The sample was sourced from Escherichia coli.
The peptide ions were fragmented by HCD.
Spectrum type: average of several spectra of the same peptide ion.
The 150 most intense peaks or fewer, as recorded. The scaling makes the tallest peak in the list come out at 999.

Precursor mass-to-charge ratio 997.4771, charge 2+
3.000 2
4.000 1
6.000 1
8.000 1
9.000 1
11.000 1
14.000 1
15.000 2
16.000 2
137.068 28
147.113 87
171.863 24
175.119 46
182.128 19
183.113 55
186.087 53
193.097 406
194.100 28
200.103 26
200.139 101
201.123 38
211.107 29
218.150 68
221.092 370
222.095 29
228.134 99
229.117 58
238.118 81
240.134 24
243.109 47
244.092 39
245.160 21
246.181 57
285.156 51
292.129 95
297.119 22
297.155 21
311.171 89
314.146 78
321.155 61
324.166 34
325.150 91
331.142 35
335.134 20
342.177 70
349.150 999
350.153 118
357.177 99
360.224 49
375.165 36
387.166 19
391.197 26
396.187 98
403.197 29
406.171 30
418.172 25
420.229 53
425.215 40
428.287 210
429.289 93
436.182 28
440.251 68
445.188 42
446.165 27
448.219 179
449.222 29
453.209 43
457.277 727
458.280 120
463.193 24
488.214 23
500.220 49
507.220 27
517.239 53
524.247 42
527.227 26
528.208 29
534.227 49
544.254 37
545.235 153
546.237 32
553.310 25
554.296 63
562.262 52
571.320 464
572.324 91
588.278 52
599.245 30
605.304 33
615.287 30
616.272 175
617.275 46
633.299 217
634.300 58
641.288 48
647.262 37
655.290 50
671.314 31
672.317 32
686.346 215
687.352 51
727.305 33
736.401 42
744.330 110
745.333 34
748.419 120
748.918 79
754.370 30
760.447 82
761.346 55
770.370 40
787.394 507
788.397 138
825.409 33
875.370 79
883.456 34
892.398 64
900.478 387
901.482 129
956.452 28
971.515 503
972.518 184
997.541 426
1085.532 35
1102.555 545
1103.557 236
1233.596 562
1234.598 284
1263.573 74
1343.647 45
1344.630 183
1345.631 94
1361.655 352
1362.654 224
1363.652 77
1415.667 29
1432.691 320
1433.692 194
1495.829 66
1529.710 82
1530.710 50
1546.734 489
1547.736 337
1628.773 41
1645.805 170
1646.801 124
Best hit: GYQVNAQMMALTDNPNVK (0.99)
Modifications: none
Elemental formula: C84H136N24O28S2
Calculated monoisotopic mass: 1992.9397 Da
Matched intensity: 80%
Protein: Ornithine carbamoyltransferase subunit F (argF, P06960)
Position in protein: 253-270
Ions assigned: 147.113 [y1], 186.087 [internal NA], 193.097 [a2], 194.100 [a2 M+1], 200.103 [internal AQ], 200.139 [internal QV-CO], 221.092 [b2], 222.095 [b2 M+1], 228.134 [internal QV], 246.181 [y2], 285.156 [internal VNA], 292.129 [internal YQ], 311.171 [internal PNV], 314.146 [internal NAQ], 321.155 [a3], 331.142 [b3-H2O], 342.177 [internal QVN], 349.150 [b3], 350.153 [b3 M+1], 360.224 [y3], 391.197 [internal YQV], 420.229 [a4], 425.215 [internal NPNV], 440.251 [y4-NH3], 445.188 [internal NAQM], 448.219 [b4], 449.222 [b4 M+1], 457.277 [y4], 458.280 [y4 M+1], 544.254 [b5-H2O], 545.235 [b5-NH3], 546.237 [b5-NH3 M+1], 554.296 [y5-NH3], 562.262 [b5], 571.320 [y5], 572.324 [y5 M+1], 605.304 [a6], 615.287 [b6-H2O], 616.272 [b6-NH3], 617.275 [b6-NH3 M+1], 633.299 [b6], 634.300 [b6 M+1], 686.346 [y6], 687.352 [y6 M+1], 744.330 [b7-NH3], 745.333 [b7-NH3 M+1], 770.370 [y7-NH3], 787.394 [y7], 788.397 [y7 M+1], 875.370 [b8-NH3], 883.456 [y8-NH3], 892.398 [b8], 900.478 [y8], 901.482 [y8 M+1], 971.515 [y9], 972.518 [y9 M+1], 1085.532 [y10-NH3], 1102.555 [y10], 1103.557 [y10 M+1], 1233.596 [y11], 1234.598 [y11 M+1], 1343.647 [y12-H2O], 1344.630 [y12-NH3], 1345.631 [y12-NH3 M+1], 1361.655 [y12], 1362.654 [y12 M+1], 1363.652 [y12 M+2], 1415.667 [y13-NH3], 1432.691 [y13], 1433.692 [y13 M+1], 1529.710 [y14-NH3], 1530.710 [y14-NH3 M+1], 1546.734 [y14], 1547.736 [y14 M+1], 1628.773 [y15-NH3], 1645.805 [y15], 1646.801 [y15 M+1]